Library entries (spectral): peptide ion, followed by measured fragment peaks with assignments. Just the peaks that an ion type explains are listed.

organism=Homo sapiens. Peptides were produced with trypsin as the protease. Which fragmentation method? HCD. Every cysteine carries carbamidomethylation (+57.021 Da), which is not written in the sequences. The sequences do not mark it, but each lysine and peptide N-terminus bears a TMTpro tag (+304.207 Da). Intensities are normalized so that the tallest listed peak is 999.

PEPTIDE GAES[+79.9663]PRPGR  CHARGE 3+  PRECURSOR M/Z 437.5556
(405.231, 999) [p-H3PO4+++ 13C]
(291.677, 793) [y5++]
(404.897, 738) [p-H3PO4+++]
(329.193, 569) [y3+]
(175.119, 318) [y1+]
(631.336, 232) [b4-H3PO4+]
(433.272, 135) [b2+]
(312.166, 118) [y3-NH3+]
(362.235, 111) [b1+]
(254.161, 97) [internal PR]
(158.092, 88) [y1-NH3+]
(562.314, 81) [b3+]
(283.163, 76) [y5-NH3++]
(305.214, 67) [intact tag]
(326.188, 66) [y6-H3PO4++]
(405.276, 63) [a2+]
(565.319, 59) [y5-NH3+]
(311.183, 55) [y3-H2O+]
(468.266, 55) [y4-NH3+]
(155.081, 34) [internal PG]
Reliability: 99%